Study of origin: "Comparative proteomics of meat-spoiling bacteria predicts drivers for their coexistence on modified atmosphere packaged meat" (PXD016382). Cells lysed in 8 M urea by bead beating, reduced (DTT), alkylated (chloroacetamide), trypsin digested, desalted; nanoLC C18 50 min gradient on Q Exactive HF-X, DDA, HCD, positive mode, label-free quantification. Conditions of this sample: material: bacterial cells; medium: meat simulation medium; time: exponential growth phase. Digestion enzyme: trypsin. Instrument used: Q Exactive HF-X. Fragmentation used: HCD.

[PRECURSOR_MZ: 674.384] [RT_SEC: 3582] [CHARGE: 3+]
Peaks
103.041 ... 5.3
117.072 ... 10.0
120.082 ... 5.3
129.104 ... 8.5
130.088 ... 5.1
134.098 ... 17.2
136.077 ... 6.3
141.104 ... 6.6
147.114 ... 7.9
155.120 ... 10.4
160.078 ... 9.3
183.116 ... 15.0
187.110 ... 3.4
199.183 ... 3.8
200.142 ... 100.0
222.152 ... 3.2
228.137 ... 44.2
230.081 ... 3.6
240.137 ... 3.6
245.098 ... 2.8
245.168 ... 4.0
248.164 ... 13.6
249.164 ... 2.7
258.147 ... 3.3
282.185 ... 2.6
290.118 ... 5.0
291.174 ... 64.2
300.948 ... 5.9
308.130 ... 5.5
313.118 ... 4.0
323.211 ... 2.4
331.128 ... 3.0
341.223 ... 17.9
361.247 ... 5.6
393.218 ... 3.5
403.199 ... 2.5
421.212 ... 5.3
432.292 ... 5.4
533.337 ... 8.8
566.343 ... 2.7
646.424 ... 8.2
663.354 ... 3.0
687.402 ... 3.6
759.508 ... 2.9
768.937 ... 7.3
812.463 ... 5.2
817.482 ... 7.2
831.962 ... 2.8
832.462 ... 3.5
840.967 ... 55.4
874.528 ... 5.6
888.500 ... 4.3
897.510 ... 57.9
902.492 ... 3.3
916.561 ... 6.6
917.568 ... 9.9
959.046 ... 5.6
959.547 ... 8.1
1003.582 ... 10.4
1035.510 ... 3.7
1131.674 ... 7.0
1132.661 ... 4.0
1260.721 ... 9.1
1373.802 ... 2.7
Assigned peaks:
ion	m/z
a2	200.142
y16 2+	897.510
y15 2+	840.967
b2	228.137
b3	341.223
y2	248.164
y9	1003.582
y11	1260.721
y5	533.337
y1-H2O	129.104
y6	646.424
y1	147.114
y13 2+	768.937
y10	1131.674
imm. Y	136.077
y8	874.528
y3	361.247
internal-GSY	308.130
y4	432.292
internal-IGSY	421.212
y14 2+	812.463
y1-NH3	130.088
internal-GSY-H2O	290.118
y16-H2O 2+	888.500
internal-EK-H2O	240.137
y12 2+	687.402
y15-NH3 2+	832.462
internal-EK	258.147
y7	759.508
y15-H2O 2+	831.962
y10 2+	566.343
y12	1373.802
b3-H2O	323.211
Call: NLIGSYIEKEDILTALTK - firm
Mods: none
Calculated mass: 2020.1092 Da
Intensity explained: 65%
Organism: Carnobacterium maltaromaticum
Precursor neutral mass: 2020.130 Da